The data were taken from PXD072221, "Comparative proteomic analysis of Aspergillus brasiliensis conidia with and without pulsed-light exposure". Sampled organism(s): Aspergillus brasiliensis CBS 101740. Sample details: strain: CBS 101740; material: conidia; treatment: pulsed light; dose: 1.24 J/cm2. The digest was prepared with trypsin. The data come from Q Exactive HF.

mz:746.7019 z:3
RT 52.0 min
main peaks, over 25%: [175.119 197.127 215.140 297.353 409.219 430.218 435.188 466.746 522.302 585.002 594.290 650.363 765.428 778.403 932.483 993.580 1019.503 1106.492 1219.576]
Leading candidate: KTFDPDTDSVLSPGALTSGSSR
Confidence in the match: 90%
Mods: none
Molecular formula: C94H152N26O37
Calculated mass: 2237.0812 Da
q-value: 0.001
Protein's organism: Aspergillus brasiliensis
Measured neutral mass: 2237.084 Da
Residues the ladder does not order: K1-V10, P13-G14, A15-L16, T17-S21
Marked peaks: y1 +R at 175.119, y6 at 594.290, y8 +AL at 778.403, y10 +PG at 932.483, y10^2 at 466.746, y11 +S at 1019.503, b10 at 1106.492, b11 +L at 1219.576, y9-H2O^2 at 409.219, int LT-H2O at 197.127, int LT at 215.140